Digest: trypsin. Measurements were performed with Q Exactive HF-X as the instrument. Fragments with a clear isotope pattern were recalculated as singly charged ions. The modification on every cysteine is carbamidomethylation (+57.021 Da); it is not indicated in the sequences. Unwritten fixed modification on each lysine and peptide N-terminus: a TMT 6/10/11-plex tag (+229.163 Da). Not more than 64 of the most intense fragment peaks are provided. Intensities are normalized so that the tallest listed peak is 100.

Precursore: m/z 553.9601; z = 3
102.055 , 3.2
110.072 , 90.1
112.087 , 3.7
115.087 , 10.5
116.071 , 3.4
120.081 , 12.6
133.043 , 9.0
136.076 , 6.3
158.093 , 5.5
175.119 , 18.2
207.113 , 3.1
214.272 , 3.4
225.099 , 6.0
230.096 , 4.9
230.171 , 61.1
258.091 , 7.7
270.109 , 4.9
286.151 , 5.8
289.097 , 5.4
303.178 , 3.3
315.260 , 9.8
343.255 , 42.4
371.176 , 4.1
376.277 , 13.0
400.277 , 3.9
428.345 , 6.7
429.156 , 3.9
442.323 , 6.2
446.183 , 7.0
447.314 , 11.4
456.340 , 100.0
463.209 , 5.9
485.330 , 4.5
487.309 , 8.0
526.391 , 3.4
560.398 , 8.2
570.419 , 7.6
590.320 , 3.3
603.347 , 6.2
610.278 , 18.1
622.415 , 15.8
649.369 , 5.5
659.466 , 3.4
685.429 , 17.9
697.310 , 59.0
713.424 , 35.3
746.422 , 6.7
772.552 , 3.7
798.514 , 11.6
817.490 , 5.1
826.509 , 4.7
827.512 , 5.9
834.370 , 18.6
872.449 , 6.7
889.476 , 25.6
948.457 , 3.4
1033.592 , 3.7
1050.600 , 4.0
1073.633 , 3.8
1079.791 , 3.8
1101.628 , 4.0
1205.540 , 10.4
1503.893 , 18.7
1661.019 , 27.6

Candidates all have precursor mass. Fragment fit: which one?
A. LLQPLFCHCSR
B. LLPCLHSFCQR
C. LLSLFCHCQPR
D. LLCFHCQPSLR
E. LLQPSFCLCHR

Candidate B: LLPCLHSFCQR. Series b and y, matched ions: 4 for A, 11 for B, 4 for C, 3 for D and 3 for E.

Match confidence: firm
Labelled peaks:
b2	456.340
Imm-H	110.072
intact tag	230.171
y5	697.310
b1	343.255
b4	713.424
y6	834.370
y1	175.119
y4	610.278
a4	685.429
Imm-F	120.081
a5	798.514
a1	315.260
Imm-C(cam)	133.043
int(PC)	258.091
y3-NH3	446.183
a2	428.345
int(HS)	225.099
y3	463.209
y2-NH3	286.151
y1-NH3	158.093
int(CQ)	289.097
int(PC-CO)	230.096
b5	826.509
int(LPC)	371.176
b7	1050.600
Imm-R-NH3	112.087
y2	303.178